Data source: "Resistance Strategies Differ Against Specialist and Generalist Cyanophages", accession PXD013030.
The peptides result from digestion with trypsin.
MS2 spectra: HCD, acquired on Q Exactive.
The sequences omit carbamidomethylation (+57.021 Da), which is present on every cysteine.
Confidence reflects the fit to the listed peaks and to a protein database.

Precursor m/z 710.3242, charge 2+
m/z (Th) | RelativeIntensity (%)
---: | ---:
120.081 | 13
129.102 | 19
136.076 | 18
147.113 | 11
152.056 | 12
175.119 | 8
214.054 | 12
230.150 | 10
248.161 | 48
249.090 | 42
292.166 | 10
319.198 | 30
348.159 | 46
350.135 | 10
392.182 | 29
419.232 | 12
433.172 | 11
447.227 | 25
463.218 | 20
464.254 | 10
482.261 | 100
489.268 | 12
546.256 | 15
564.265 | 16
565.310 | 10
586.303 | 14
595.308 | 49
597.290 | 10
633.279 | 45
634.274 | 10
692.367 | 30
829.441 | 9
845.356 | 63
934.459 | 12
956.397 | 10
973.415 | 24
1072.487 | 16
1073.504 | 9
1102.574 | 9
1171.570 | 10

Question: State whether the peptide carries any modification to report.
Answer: Yes, specifically oxidation on M2.

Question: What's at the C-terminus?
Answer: That is arginine (R).

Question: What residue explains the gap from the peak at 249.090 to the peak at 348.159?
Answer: That is a gap of 99.069, so it matches valine (V) (residue mass 99.068).

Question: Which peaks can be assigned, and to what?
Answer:
| m/z | ion |
|---|---|
| 175.119 | y1 |
| 633.279 | y6 |
| 845.356 | y8 |
| 973.415 | y9 |
| 1072.487 | y10 |
| 249.090 | b2 |
| 348.159 | b3 |
| 447.227 | b4 |
| 956.397 | y9-NH3 |
| 419.232 | a4 |

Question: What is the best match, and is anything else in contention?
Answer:
- TM[Oxidation]VVQPDPSGGCR (0.99)